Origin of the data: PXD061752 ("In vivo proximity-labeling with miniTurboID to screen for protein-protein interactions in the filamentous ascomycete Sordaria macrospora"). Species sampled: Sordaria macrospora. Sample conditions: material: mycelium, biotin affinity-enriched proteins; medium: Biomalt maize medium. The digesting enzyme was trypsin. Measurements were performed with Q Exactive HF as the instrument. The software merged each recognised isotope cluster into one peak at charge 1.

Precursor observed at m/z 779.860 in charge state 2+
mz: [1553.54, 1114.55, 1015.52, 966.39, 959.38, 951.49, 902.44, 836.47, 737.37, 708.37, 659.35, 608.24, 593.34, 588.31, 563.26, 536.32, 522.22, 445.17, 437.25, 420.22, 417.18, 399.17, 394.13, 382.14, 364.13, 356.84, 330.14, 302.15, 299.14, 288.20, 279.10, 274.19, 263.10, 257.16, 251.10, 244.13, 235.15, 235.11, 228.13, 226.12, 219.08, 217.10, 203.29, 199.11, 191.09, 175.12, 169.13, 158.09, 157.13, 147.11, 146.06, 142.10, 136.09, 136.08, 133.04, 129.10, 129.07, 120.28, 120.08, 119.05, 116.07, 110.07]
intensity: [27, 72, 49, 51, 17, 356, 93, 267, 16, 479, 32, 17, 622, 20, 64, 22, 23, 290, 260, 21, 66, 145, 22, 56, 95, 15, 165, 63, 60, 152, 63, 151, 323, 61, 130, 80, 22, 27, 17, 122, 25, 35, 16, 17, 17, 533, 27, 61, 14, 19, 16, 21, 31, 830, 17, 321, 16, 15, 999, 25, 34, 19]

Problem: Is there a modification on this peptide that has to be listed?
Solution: Yes. Reportable: cyclisation to pyroglutamate on the N-terminus.

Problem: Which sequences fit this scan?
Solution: (-17.03)-QAFDYDKDGVYVR, probability 99%

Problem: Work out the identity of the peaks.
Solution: 120.08: F immonium, 136.08: Y immonium, 158.09: y1-NH3, 175.12: y1, 235.11: int. FD-CO, 244.13: int. DK, 251.10: int. DY-CO, 257.16: y2-NH3, 263.10: int. FD, 274.19: y2, 279.10: int. DY, 302.15: a3, 330.14: b3, 394.13: int. DYD, 417.18: b7-H2O++, 420.22: y3-NH3, 437.25: y3, 445.17: b4, 522.22: int. DYDK, 536.32: y4, 593.34: y5, 608.24: b5, 708.37: y6, 836.47: y7, 951.49: y8, 966.39: b8, 1114.55: y9

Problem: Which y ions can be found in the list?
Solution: y1, y2, y3, y4, y5, y6, y7, y8 and y9.

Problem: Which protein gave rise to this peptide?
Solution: Cryptochrome DASH (SMACR_01274, A0A8S8ZWB4), residues 506 to 518.